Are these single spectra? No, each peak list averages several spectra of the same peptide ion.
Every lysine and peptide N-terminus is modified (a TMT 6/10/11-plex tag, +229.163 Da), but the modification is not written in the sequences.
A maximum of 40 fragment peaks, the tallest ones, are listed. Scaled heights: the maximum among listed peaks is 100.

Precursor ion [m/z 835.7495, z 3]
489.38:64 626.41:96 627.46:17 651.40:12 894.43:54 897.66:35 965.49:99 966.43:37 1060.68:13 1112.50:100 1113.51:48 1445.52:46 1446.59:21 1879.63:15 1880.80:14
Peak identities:
b8	1112.50
b7	965.49
y3	626.41
y2	489.38
b6	894.43
b8 isotope	1113.51
b11	1445.52
b7 isotope	966.43
y6	897.66
b11 isotope	1446.59
y3 isotope	627.46
y7	1060.68
Proposed sequence: YAADEDAFFADYAEAHLK
Confidence: fairly high, 90%
Elemental formula: C110[13C]8H167N23[15N]2O35
Theoretical neutral mass: 2504.2266 Da
Explained intensity: 94%
Residues the ladder does not order: Y1-D6, F9-D11, A13-A15, L17-K18

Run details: Biological source: Zea mays. The technique used to fragment the peptides was CID. Low-resolution MS/MS; allow 0.5 m/z on fragment masses.